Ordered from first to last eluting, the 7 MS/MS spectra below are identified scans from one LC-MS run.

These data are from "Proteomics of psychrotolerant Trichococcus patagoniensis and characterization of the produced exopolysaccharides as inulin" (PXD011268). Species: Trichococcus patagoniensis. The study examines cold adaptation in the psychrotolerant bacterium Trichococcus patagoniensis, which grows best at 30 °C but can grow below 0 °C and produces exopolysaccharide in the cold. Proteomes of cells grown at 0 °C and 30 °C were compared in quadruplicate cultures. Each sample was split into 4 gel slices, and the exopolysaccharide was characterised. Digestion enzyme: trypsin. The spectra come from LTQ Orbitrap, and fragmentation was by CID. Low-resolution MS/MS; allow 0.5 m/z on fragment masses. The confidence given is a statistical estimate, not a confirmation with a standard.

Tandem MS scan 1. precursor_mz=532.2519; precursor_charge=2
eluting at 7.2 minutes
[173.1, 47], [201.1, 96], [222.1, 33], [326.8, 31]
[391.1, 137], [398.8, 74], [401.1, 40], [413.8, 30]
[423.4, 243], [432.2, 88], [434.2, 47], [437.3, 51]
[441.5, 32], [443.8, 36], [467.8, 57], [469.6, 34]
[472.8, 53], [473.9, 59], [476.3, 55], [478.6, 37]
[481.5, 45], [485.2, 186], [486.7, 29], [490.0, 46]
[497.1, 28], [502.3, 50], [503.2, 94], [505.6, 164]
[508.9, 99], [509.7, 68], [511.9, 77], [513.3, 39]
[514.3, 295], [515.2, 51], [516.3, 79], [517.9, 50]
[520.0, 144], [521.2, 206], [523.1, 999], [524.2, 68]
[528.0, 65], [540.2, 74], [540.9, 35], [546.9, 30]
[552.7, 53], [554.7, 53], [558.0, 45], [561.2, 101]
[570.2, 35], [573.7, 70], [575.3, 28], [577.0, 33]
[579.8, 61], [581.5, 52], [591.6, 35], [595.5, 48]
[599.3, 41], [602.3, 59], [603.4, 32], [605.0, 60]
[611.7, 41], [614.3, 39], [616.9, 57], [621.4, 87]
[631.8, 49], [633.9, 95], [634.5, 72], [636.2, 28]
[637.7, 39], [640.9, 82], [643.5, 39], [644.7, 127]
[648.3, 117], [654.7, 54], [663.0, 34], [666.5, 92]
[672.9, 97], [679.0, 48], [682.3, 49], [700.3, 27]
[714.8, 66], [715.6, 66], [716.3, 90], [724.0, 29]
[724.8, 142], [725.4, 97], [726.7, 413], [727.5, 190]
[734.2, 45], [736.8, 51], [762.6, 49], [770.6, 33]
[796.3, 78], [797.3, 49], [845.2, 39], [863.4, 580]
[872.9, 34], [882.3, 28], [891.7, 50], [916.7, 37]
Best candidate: AESQSAVDEK 98%
Elemental formula: C42H70N12O20
Precursor error: +5.9 ppm
Source protein: Phosphoglucomutase (C8U37_106131, A0A2T5IMG8)
Protein positions: 552-561
Peak labels:
p-H2O++	523.1
y8	863.4
b5-H2O	485.2
y3	391.1
y6	648.3
y5	561.2
b2	201.1
b5	503.2
y8++	432.2
a2	173.1

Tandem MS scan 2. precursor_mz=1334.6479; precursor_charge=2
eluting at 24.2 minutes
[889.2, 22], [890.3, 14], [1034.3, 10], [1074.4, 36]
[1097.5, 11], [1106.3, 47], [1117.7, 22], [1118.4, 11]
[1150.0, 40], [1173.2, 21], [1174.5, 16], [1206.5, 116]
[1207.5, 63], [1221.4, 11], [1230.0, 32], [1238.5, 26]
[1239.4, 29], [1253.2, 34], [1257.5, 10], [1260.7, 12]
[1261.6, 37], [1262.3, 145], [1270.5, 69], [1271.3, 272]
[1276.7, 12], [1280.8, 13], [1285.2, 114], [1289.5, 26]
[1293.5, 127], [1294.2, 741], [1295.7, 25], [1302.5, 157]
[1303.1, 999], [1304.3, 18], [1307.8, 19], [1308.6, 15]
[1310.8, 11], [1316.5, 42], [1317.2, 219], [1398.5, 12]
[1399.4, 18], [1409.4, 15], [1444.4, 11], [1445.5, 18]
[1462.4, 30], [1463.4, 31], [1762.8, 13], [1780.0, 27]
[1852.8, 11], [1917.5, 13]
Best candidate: EKLSPVLAM[+15.9949]M[+15.9949]KSDSTEHGFQLC[+57.0215]K 90%
Elemental formula: C113H186N30O38S3
Precursor error: +4.0 ppm
Source protein: Aldehyde-alcohol dehydrogenase (C8U37_1337, A0A2T5I843)
Protein positions: 349-371
Peak labels:
y10	1206.5
y10 M+1	1207.5
y19++	1106.3
b16	1780.0
y7	889.2
y7 M+1	890.3
b11	1260.7

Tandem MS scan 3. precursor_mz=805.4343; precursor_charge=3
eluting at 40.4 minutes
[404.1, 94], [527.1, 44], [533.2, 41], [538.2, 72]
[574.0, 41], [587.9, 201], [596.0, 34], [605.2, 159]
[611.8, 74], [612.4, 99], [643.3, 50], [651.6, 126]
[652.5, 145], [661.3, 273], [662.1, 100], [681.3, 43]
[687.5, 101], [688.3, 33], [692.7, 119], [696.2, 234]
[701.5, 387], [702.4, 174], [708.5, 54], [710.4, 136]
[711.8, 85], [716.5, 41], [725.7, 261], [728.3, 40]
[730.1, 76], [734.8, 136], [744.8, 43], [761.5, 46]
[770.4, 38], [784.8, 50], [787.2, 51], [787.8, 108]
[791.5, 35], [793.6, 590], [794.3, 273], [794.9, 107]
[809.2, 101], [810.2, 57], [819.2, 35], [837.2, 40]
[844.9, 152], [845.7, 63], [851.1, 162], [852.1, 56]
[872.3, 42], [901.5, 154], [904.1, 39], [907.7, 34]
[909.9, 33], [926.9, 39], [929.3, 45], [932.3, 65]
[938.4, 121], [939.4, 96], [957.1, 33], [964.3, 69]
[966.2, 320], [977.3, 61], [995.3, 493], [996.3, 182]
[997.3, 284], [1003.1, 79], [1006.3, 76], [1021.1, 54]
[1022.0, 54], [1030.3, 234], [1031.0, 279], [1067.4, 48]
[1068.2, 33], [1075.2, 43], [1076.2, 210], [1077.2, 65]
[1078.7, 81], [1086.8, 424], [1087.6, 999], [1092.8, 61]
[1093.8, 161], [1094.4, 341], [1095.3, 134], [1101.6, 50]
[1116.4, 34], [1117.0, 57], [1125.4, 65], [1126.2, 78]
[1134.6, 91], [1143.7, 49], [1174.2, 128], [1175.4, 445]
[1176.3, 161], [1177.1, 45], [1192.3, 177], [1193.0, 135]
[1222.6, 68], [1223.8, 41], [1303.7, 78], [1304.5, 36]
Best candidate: QIIEELTHEVKVGEIYEGTVK 99%
Elemental formula: C108H176N26O36
Precursor error: +2.9 ppm
Source protein: Polyribonucleotide nucleotidyltransferase (pnp, A0A2T5IRH4)
Protein positions: 614-634
Peak labels:
y9	995.3
y19++	1086.8
b12-H2O++	701.5
y10	1094.4
y17++	966.2
y18++	1031.0
y14++ or b14-H2O++	794.3
y12++ or b11++	661.3
y13++	725.7
y6	696.2
y9 M+1	996.3
y16++	901.5
y15++	844.9
b12++	710.4
y10 M+1	1095.3
y8	938.4
y7	809.2
y18+++	687.5
y4	404.1
b20++ or y20-H2O++	1134.6
y11++	611.8
b8	964.3
y11	1222.6
y9-H2O	977.3
y20++	1143.7
y11 M+1	1223.8
y5	533.2

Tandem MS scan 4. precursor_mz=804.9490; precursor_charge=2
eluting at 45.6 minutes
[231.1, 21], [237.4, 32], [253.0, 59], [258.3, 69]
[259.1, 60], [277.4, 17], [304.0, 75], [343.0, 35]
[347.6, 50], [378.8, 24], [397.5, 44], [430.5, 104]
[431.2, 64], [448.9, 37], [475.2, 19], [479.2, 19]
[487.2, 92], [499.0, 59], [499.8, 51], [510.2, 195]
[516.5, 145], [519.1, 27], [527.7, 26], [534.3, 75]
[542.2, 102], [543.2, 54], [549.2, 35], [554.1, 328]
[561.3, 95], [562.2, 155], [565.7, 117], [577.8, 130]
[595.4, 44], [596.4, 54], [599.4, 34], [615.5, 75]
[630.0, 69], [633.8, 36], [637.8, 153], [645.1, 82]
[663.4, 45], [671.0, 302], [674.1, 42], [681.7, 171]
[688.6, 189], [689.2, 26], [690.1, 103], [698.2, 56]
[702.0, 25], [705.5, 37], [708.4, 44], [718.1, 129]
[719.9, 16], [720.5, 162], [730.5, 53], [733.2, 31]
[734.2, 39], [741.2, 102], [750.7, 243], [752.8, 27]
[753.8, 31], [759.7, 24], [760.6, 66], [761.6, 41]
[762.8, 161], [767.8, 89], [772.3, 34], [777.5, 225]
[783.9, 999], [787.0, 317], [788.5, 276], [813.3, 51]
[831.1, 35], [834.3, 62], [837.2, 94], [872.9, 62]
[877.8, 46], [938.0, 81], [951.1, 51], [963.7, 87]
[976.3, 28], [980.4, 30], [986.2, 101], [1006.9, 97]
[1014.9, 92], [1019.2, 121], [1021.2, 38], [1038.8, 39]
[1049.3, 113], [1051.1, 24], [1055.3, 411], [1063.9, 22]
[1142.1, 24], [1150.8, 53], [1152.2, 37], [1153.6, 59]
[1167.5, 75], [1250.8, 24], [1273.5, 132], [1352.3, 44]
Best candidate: TLEITLTSPVPYFK 95%
Elemental formula: C77H121N15O22
Precursor error: +1.5 ppm
Source protein: Oligopeptide transport system substrate-binding protein (C8U37_10833, A0A2T5IKW5)
Protein positions: 174-187
Peak labels:
b10	1055.3
y4	554.1
b6	671.0
y7	837.2
b7	772.3
y6-NH3	733.2

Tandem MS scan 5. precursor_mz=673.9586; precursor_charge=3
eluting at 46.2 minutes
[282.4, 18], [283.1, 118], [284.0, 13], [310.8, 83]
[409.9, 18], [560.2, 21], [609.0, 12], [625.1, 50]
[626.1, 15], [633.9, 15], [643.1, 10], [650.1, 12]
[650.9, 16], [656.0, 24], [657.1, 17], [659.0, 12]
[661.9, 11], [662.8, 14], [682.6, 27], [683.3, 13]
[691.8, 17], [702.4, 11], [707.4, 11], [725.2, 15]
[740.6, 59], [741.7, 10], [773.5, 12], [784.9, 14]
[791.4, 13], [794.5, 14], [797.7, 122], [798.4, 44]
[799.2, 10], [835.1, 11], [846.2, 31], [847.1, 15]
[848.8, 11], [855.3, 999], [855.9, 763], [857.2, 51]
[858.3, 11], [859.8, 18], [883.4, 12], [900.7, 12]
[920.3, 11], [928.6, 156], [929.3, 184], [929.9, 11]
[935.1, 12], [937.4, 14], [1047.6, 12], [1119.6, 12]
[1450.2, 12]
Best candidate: YFDDDDMWNRAEAMLK 99%
Elemental formula: C88H126N22O29S2
Precursor error: +1.8 ppm
Source protein: Threonine--tRNA ligase (thrS, A0A2T5IQX5)
Protein positions: 433-448
Peak labels:
y14++	855.3
y15++	929.3
y13++	797.7
a2	283.1
y12++	740.6
y10++	625.1
y14-H2O++	846.2
y11++	682.6
b5	656.0
y9++	560.2

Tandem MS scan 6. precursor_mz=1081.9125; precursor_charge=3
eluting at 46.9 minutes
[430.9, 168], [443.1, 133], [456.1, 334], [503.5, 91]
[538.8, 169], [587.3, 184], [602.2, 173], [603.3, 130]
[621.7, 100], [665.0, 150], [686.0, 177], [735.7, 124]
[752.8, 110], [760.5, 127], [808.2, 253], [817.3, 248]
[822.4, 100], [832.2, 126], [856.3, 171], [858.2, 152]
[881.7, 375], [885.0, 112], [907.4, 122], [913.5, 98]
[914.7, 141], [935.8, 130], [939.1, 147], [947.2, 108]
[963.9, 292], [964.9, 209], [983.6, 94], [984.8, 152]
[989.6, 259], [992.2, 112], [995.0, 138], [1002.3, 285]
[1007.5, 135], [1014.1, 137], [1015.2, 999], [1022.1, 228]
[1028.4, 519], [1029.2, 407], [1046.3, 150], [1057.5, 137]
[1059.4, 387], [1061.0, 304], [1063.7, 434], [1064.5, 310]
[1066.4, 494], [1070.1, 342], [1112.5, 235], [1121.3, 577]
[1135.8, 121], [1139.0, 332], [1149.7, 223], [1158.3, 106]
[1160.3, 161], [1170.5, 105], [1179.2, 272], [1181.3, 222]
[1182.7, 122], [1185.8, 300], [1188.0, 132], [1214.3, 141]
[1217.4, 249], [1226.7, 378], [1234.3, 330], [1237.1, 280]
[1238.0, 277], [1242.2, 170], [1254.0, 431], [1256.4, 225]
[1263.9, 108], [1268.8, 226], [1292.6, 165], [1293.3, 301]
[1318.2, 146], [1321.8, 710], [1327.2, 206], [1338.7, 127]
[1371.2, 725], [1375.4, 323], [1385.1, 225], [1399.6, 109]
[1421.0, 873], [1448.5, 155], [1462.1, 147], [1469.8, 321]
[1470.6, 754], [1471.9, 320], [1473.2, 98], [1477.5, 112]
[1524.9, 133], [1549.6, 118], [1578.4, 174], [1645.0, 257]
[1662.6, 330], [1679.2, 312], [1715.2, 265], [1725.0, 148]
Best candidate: TIILPNNKNIFMAADQAAEVSDADVVVVASK 90%
Elemental formula: C142H235N37O47S
Precursor error: +9.2 ppm
Source protein: DhaL domain-containing protein (C8U37_12628, A0A2T5IAE7)
Protein positions: 390-420
Peak labels:
b27++	1421.0
b28++	1470.6
b26++	1371.2
b25++	1321.8
b19++	1028.4
b22++	1179.2
b11	1268.8
y6	602.2
b14-NH3	1524.9
b30++	1549.6
b12	1399.6
y5	503.5

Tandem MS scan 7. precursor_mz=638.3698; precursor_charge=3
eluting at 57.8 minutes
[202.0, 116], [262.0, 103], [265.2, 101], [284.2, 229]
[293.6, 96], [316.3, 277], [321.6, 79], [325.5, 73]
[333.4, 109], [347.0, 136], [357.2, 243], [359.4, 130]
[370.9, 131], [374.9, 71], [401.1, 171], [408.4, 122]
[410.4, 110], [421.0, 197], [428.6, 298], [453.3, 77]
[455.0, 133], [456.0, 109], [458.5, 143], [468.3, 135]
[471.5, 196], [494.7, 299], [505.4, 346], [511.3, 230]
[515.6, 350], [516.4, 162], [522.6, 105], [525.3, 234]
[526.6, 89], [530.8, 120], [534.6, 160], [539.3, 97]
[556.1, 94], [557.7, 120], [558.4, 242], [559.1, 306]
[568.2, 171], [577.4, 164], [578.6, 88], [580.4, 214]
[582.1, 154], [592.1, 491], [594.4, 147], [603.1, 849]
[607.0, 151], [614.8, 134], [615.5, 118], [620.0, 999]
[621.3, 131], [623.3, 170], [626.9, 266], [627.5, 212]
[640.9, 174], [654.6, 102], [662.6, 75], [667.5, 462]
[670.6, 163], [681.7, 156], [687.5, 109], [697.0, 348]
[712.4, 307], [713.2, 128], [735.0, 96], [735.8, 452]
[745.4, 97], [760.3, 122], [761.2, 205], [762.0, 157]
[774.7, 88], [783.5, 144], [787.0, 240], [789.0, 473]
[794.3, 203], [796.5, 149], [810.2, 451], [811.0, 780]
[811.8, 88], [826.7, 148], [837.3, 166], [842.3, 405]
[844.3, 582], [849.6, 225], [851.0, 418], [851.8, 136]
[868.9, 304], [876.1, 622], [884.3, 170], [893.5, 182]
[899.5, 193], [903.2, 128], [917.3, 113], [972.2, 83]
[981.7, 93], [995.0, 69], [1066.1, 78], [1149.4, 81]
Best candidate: VILLEEVLNEATELSLK 90%
Elemental formula: C86H149N19O29
Precursor error: +5.6 ppm
Source protein: Arginine--tRNA ligase (argS, A0A2T5IM40)
Protein positions: 379-395
Peak labels:
y15++	851.0
y10++	559.1
y7	761.2
b16++	884.3
b7	796.5